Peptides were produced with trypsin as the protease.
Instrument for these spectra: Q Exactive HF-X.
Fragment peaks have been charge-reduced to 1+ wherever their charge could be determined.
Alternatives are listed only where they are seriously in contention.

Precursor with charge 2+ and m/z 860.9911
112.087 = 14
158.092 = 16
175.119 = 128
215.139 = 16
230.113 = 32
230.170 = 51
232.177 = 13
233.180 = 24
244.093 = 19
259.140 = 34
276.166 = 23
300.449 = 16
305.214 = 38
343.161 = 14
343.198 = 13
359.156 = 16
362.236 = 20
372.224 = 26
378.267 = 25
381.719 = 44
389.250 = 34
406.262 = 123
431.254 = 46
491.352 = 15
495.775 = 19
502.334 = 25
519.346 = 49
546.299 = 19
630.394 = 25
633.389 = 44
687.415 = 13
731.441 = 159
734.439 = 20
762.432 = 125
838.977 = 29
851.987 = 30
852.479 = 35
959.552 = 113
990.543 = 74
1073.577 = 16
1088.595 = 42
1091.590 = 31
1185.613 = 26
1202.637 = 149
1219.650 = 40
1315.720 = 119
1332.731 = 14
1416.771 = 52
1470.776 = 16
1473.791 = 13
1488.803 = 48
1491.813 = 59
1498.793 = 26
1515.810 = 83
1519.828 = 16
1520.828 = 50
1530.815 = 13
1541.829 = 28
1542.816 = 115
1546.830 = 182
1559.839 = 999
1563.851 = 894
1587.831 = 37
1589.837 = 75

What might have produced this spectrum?
#1 [TMTpro]-TINEVETQILTR, very strong

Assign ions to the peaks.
{"175.119": "y1 +R", "276.166": "y2 +T", "389.250": "y3 +L", "502.334": "y4 +I", "630.394": "y5 +Q", "731.441": "y6 +T", "959.552": "y8 +VE", "1088.595": "y9 +E", "1202.637": "y10 +N", "1315.720": "y11 +I", "406.262": "b1 +[TMTpro]-T", "519.346": "b2 +I", "633.389": "b3 +N", "762.432": "b4 +E", "990.543": "b6 +VE", "1091.590": "b7 +T", "1219.650": "b8 +Q", "1332.731": "b9 +I", "158.092": "y1-NH3", "259.140": "y2-NH3", "372.224": "y3-NH3", "1185.613": "y10-NH3", "1073.577": "b7-H2O", "378.267": "a1", "491.352": "a2", "734.439": "a4", "851.987": "parent-H2O^2", "852.479": "parent-NH3^2", "343.161": "internal-NEV", "343.198": "internal-TQI", "359.156": "internal-ETQ", "112.087": "immonium R-NH3", "305.214": "intact tag"}

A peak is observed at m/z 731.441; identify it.
The ion observed at m/z 731.441 is y6. It represents the last 6 residues (TQILTR), charge 1+.

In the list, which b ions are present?
b1, b2, b3, b4, b6, b7, b8 and b9.

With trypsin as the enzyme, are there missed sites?
None present.